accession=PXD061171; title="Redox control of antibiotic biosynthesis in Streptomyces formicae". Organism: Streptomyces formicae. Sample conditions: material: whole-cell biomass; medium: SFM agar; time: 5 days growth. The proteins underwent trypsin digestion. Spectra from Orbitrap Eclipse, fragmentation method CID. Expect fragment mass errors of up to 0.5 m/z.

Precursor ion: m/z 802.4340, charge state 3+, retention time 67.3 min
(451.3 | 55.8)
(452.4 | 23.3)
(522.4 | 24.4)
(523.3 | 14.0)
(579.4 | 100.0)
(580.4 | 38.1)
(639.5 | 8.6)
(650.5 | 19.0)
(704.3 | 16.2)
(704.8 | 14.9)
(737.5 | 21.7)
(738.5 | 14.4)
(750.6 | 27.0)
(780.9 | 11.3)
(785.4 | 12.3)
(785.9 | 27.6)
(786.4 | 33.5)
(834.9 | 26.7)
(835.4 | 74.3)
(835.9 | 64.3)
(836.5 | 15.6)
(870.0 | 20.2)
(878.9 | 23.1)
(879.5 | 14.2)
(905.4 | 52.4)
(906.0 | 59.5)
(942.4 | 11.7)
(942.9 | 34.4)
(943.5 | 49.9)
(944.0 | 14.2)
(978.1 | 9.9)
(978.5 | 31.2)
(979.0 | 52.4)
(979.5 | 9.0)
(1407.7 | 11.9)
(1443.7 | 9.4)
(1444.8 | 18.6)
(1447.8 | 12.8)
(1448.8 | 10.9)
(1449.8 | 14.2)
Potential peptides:
* (+304.21)-NAGVGSSITDAEYVSAGAK(+304.21) (probable)
Mods: a TMTpro tag on the N-terminus and a TMTpro tag on K19
Error: +2.9 ppm
Share of listed intensity explained: 41%
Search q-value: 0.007
Taxon: Streptomyces formicae
Observed mass: 2404.280 Da
Fragment ions:
(451.3 | 55.8) "y_1+"
(452.4 | 23.3) "y_1+ isotope"
(522.4 | 24.4) "y_2+"
(523.3 | 14.0) "none"
(579.4 | 100.0) "y_3+"
(580.4 | 38.1) "y_3+ isotope"
(639.5 | 8.6) "b_11++"
(650.5 | 19.0) "y_4+"
(704.3 | 16.2) "b_12++"
(704.8 | 14.9) "none"
(737.5 | 21.7) "y_5+"
(738.5 | 14.4) "none"
(750.6 | 27.0) "none"
(780.9 | 11.3) "none"
(785.4 | 12.3) "none"
(785.9 | 27.6) "b_13++"
(786.4 | 33.5) "none"
(834.9 | 26.7) "b_14++"
(835.4 | 74.3) "none"
(835.9 | 64.3) "none"
(836.5 | 15.6) "none"
(870.0 | 20.2) "none"
(878.9 | 23.1) "b_15++"
(879.5 | 14.2) "none"
(905.4 | 52.4) "none"
(906.0 | 59.5) "none"
(942.4 | 11.7) "none"
(942.9 | 34.4) "b_17++"
(943.5 | 49.9) "none"
(944.0 | 14.2) "none"
(978.1 | 9.9) "none"
(978.5 | 31.2) "b_18++"
(979.0 | 52.4) "none"
(979.5 | 9.0) "none"
(1407.7 | 11.9) "none"
(1443.7 | 9.4) "none"
(1444.8 | 18.6) "none"
(1447.8 | 12.8) "none"
(1448.8 | 10.9) "none"
(1449.8 | 14.2) "none"